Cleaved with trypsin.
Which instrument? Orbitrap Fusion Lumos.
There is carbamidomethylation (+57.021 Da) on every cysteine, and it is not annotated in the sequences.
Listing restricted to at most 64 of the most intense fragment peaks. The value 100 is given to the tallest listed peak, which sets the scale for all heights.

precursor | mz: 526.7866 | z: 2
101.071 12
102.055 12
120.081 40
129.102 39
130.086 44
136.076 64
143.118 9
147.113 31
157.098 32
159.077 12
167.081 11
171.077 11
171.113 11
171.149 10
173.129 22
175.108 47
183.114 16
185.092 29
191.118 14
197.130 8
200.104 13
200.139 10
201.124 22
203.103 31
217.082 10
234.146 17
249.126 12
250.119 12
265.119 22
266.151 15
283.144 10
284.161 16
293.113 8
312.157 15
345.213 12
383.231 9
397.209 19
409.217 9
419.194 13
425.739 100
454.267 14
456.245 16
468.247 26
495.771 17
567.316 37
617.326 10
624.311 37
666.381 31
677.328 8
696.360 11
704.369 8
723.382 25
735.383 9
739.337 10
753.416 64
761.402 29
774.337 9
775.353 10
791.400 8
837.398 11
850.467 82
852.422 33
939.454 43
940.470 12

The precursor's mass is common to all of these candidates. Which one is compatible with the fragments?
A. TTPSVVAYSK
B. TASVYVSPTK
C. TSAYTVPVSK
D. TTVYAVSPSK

TTPSVVAYSK, option A. Matched b and y fragment ions: 11 for A, 2 for B, 2 for C and 5 for D.

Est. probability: 99%
Peak assignments: {"129.102": "y1-H2O", "130.086": "y1-NH3", "136.076": "Imm-Y", "143.118": "int. VA-CO", "147.113": "y1", "171.113": "int. VA", "175.108": "a2", "185.092": "b2-H2O", "203.103": "b2", "234.146": "y2", "284.161": "y5++", "383.231": "int. PSVV", "397.209": "y3", "425.739": "y8++", "454.267": "int. PSVVA", "468.247": "y4", "567.316": "y5", "617.326": "int. PSVVAY", "666.381": "y6", "753.416": "y7", "850.467": "y8"}